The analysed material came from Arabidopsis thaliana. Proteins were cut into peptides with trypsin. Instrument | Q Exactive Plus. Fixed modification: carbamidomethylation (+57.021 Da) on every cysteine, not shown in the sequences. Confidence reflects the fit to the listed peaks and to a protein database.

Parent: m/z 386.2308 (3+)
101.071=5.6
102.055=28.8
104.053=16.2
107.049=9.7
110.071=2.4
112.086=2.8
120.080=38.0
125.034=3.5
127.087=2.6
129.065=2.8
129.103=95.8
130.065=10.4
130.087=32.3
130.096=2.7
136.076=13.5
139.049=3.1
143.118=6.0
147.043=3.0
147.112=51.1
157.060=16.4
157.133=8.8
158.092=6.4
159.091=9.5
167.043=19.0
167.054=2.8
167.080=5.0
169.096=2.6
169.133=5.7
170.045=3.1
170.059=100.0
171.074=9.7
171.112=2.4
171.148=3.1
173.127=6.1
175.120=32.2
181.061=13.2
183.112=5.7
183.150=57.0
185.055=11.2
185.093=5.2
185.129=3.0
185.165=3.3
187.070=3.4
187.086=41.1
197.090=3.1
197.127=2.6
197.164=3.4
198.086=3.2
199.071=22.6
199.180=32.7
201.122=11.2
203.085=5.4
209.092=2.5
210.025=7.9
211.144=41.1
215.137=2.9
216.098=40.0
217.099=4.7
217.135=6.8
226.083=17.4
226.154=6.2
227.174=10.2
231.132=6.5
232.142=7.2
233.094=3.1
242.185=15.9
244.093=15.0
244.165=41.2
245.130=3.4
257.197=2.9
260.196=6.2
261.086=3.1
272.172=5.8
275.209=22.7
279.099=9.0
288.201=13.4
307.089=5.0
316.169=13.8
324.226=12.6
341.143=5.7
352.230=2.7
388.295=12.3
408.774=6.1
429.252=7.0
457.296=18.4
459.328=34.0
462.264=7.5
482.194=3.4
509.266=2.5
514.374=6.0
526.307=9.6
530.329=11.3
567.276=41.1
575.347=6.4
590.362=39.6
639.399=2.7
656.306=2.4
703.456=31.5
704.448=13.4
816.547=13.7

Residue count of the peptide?
The peptide is 10 residues long.

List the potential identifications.
- NEPLIMALKK, probability 0.99

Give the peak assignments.
y1-H2O 129.10 | y1 147.11 | a2 216.10 | y5 590.36 | y4 459.33 | y1-NH3 130.09 | y6 703.46 | imm(E) 102.06 | y2 275.21 | y8++ 457.30 | b2-H2O 226.08 | imm(M) 104.05 | b2 244.09 | internal IMA 316.17 | y7 816.55 | internal PLI 324.23 | y3 388.30 | internal PLIMA 526.31 | internal LIMA 429.25 | y7++ 408.77 | b3 341.14 | a2 iso1 217.10 | y2-H2O 257.20 | y6++ 352.23

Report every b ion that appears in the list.
b2 and b3.

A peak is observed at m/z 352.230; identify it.
The ion y6++ gives the peak at m/z 352.230; it corresponds to the last 6 residues (IMALKK), charge 2+.

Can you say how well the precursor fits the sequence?
Error in ppm: +1.7 (calculated m/z 386.2301).

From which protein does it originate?
Nicalin (At3g44330, A0A654FDL4), residues 472 to 481 (not unique: other genes encoding it, 3).